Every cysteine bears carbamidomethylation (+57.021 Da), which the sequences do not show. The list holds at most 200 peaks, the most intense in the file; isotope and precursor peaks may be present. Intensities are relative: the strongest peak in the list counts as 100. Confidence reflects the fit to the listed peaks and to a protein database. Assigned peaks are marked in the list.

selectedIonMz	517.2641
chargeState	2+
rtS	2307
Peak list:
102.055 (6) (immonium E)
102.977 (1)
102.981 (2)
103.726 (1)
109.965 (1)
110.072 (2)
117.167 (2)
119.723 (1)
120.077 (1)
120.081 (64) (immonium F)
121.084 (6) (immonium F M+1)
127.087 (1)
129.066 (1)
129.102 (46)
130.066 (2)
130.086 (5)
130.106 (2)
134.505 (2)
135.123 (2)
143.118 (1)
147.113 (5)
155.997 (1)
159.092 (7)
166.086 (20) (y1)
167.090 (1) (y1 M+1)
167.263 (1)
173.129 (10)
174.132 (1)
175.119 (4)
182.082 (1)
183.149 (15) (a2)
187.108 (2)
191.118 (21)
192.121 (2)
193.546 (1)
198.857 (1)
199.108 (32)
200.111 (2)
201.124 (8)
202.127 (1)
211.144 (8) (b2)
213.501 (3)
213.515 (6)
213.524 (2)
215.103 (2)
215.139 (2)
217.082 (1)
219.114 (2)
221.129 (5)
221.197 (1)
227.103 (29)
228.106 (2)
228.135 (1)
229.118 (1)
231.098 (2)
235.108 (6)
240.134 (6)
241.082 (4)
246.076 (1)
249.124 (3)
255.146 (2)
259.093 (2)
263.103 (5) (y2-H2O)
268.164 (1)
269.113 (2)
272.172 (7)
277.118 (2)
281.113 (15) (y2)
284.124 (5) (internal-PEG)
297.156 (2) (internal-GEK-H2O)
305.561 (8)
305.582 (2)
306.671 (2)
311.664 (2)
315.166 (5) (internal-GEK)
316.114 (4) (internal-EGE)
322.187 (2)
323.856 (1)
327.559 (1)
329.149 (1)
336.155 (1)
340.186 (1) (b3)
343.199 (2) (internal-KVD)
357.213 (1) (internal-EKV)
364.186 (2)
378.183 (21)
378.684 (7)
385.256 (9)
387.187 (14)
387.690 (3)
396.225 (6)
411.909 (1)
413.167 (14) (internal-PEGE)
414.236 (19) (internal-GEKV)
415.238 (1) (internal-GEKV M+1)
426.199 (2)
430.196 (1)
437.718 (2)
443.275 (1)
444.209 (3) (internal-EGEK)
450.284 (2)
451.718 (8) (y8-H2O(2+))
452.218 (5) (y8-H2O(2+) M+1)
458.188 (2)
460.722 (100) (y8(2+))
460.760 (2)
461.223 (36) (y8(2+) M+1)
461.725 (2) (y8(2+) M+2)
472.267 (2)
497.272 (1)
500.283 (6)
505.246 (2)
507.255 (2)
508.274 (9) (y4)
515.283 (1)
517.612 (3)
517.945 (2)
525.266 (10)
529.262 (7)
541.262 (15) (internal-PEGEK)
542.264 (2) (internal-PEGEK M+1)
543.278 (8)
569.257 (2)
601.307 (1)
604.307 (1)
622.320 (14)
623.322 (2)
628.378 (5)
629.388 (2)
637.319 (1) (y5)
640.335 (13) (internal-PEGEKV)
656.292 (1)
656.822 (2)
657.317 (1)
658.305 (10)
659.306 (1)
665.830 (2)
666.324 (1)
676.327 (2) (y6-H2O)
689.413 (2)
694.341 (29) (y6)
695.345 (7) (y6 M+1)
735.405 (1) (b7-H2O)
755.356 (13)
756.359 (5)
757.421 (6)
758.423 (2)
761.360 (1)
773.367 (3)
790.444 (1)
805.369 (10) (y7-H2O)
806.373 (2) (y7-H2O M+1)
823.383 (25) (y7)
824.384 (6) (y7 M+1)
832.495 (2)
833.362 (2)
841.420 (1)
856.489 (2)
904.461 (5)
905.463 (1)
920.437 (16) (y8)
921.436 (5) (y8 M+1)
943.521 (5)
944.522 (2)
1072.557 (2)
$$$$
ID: IPEGEKVDF - near certain
Theoretical neutral mass: 1032.5128 Da
Precursor error: +0.8 ppm
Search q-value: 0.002
Organism: Mus musculus
Stretches of unproven order: K6-V7

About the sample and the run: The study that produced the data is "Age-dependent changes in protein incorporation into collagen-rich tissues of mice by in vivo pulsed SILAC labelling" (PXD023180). Material from Mus musculus was analysed. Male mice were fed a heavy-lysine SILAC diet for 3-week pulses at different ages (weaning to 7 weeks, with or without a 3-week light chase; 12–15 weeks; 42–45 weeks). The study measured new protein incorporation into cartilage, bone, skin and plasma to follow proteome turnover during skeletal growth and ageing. Conditions of this sample: treatment: pulsed SILAC heavy lysine diet. Proteolysis: trypsin. These are HCD spectra.